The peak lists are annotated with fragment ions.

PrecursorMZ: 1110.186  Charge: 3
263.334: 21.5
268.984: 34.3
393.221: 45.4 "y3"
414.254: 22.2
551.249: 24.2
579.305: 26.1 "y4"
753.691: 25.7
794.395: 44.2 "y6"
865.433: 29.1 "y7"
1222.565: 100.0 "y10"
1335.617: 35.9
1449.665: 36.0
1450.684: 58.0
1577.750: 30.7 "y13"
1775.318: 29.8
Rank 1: TTGENTYTDTQNNLVVQNLDNQANTWFAR, strong, 90%
PTMs: none
Formula: C141H214N42O52
Calculated monoisotopic mass: 3327.5392 Da
Intensity explained: 49%
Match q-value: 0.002
Source protein: TonB-dependent receptor (Fjoh_4785, A5FAJ0)
Residues: 667-695
Organism: Flavobacterium johnsoniae
Neutral mass: 3327.536 Da
Residues the ladder does not order: T1-V16, Q17-L19, D20-Q22, N24-T25, F27-R29

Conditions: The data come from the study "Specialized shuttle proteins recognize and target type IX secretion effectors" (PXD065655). Organism(s): Flavobacterium johnsoniae. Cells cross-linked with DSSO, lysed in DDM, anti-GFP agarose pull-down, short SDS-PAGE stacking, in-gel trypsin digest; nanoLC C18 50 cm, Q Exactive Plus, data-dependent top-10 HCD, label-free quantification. Recorded for this sample: strain: CJ1827 (streptomycin-resistant derivative of ATCC 17061); material: cell lysate; medium: Casitone Yeast Extract (CYE); extract: anti-GFP co-immunoprecipitation after DSSO cross-linking. The enzyme used for digestion was trypsin. The mass spectrometer was Q Exactive Plus. Note that fragments of known charge are reported as if singly charged.